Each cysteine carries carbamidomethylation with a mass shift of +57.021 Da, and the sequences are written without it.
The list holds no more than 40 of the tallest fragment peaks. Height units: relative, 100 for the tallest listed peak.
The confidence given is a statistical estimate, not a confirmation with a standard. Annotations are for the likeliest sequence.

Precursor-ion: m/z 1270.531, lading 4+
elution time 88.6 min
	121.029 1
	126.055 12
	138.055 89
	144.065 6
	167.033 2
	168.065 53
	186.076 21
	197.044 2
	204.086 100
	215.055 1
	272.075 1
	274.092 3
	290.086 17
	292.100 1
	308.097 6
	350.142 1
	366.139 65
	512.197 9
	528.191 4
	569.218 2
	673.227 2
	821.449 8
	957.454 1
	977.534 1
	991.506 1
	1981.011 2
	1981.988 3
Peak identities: none made
Proposed sequence: unknown

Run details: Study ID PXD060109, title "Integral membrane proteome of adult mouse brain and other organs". The sample analysed here came from Mus musculus. Sample details: genotype: wild type; material: bladder; extract: integral membrane fraction (carbonate-extracted); time: adult. The digest was prepared with trypsin.